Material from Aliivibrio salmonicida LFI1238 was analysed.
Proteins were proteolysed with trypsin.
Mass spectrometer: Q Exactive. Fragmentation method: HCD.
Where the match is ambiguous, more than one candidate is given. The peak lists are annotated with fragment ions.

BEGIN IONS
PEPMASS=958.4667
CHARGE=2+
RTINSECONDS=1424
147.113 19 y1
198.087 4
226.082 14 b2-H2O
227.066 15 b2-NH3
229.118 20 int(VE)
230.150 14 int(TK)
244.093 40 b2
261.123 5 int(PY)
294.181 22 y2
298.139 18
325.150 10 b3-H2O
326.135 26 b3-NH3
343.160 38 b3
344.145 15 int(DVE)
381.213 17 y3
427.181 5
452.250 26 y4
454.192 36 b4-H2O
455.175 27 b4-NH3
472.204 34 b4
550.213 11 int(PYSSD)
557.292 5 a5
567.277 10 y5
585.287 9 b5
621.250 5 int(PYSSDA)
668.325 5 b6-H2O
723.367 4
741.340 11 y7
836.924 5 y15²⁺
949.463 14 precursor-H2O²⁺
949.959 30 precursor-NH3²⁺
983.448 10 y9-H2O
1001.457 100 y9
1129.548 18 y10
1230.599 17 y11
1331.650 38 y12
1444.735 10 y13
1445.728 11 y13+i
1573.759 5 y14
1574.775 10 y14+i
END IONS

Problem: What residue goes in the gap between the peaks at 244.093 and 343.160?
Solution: Gap of 99.067 observed, consistent with residue mass 99.068 for valine (V).

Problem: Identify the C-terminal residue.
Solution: Lysine (K).

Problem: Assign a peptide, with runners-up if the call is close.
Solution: QDVEITTKPYSSDASFK (99%)

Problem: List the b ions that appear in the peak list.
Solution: b2, b3, b4 and b5.